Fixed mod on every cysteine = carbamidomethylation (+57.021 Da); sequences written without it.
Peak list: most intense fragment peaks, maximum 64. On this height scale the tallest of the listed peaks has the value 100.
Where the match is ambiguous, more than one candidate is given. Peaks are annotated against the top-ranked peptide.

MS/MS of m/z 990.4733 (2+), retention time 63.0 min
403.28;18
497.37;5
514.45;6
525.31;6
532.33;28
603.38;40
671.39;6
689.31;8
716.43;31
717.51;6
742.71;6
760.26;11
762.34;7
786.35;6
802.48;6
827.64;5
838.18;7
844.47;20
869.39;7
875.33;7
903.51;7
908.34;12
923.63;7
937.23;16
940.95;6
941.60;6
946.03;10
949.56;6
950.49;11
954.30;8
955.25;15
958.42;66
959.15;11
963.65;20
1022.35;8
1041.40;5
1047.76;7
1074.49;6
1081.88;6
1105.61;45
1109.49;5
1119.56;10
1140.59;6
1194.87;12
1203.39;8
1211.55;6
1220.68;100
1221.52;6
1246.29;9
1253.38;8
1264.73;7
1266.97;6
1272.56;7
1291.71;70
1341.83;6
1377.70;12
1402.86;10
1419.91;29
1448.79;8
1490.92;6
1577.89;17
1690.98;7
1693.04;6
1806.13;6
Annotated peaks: [(532.33, "y4"), (603.38, "y5"), (716.43, "y6"), (844.47, "y7"), (958.42, "y8"), (1105.61, "y9"), (1220.68, "y10"), (1291.71, "y11"), (1419.91, "y12"), (1490.92, "y13"), (1577.89, "y14"), (903.51, "y16²⁺"), (689.31, "b7"), (760.26, "b8"), (875.33, "b9"), (1264.73, "b12"), (1377.70, "b13"), (1448.79, "b14"), (1690.98, "b16"), (514.45, "y4-H2O"), (827.64, "y7-NH3"), (941.60, "y8-NH3"), (671.39, "b7-H2O"), (1119.56, "b11-NH3"), (403.28, "b4 or y3"), (717.51, "y6 iso1"), (1221.52, "y10 iso1")]
Top hit: SSLS[Formyl]SAQADFNQLAELDR
Reliability: 35%
Other contenders: SSLSS[Formyl]AQADFNQLAELDR [30%]; S[Formyl]SLSSAQADFNQLAELDR [10%]; SS[Formyl]LSSAQADFNQLAELDR [10%]; another sequence or form [15%]
Too few site-determining ions to place the modification firmly.
Neutral mass: 1978.932 Da

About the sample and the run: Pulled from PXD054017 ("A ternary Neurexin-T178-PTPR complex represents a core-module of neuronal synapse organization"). The study's record names Mus musculus and Rattus norvegicus. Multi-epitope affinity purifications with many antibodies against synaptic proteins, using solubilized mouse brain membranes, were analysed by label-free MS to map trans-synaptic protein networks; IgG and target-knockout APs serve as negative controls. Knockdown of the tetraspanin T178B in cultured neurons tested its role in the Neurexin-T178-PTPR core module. Sample details: material: brain membrane fraction; treatment: control IgG affinity purification; method: Orbitrap Elite, CID top10. Proteins were subjected to digestion with trypsin. Fragmentation technique: CID. Low-resolution MS/MS; allow 0.5 m/z on fragment masses.